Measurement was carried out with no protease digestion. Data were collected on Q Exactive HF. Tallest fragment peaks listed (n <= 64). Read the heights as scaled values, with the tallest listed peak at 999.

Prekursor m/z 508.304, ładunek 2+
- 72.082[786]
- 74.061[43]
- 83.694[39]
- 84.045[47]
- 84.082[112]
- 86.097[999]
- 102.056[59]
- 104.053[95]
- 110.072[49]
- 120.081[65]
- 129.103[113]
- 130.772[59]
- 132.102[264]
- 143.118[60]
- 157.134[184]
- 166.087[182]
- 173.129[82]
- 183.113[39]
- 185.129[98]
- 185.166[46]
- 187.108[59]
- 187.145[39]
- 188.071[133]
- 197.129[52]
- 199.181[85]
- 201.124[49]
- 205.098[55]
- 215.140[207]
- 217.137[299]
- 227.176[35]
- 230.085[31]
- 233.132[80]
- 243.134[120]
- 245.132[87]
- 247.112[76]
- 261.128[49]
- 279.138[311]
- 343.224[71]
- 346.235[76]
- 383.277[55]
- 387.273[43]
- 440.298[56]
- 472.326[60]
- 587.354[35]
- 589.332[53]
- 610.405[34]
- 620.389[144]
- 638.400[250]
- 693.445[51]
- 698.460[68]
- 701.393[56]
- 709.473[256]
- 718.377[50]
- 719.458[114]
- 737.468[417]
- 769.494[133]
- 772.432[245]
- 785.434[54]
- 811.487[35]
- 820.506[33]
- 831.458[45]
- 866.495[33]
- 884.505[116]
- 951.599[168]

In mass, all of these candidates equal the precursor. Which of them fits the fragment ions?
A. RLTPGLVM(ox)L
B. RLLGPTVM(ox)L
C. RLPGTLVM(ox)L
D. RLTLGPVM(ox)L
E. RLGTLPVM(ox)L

RLLGPTVM(ox)L (B).

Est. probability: 0.99
Assignments:
132.102  y1 +L
279.138  y2 +M(ox)
383.277  b3 +RLL
440.298  b4 +G
638.400  b6 +PT
737.468  b7 +V
884.505  b8 +M(ox)
215.140  y2-CH4SO
261.128  y2-H2O
620.389  b6-H2O
719.458  b7-H2O
820.506  b8-CH4SO
866.495  b8-H2O
610.405  a6
709.473  a7
173.129  TV-CO internal
183.113  TV-H2O internal
199.181  LL-CO internal
201.124  TV internal
227.176  LL internal
247.112  VM(ox) internal
72.082  imm V
74.061  imm T
86.097  imm L/I
104.053  imm M